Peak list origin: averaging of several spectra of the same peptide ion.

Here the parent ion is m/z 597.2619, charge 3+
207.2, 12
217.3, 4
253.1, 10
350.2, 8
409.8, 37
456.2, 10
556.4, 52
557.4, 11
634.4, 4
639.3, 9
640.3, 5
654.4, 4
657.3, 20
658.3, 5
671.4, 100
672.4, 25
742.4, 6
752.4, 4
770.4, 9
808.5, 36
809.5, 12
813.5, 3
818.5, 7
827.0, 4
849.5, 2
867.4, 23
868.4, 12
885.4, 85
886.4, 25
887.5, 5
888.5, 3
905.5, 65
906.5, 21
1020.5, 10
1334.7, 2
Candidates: {"HGTC(cam)SNLDPHDYFAR": "99%"}
Chemical formula: C76H108N24O25S | Theoretical neutral mass: 1788.7638 Da | Bonds covered: 8 of 14
Assignments:
207.2, 12 = n/a
217.3, 4 = n/a
253.1, 10 = n/a
350.2, 8 = n/a
409.8, 37 = n/a
456.2, 10 = b4
556.4, 52 = y4
557.4, 11 = y4 isotope
634.4, 4 = n/a
639.3, 9 = b6-H2O
640.3, 5 = n/a
654.4, 4 = y5-NH3
657.3, 20 = b6
658.3, 5 = b6 isotope
671.4, 100 = y5
672.4, 25 = y5 isotope
742.4, 6 = a7
752.4, 4 = b7-H2O
770.4, 9 = b7
808.5, 36 = y6
809.5, 12 = y6 isotope
813.5, 3 = n/a
818.5, 7 = n/a
827.0, 4 = y14++
849.5, 2 = n/a
867.4, 23 = b8-H2O
868.4, 12 = b8-H2O isotope
885.4, 85 = b8
886.4, 25 = b8 isotope
887.5, 5 = n/a
888.5, 3 = n/a
905.5, 65 = y7
906.5, 21 = y7 isotope
1020.5, 10 = y8
1334.7, 2 = y11

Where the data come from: The sample was sourced from Zea mays. The experiment used HCD for fragmentation. Fragment m/z values are accurate only to about 0.5.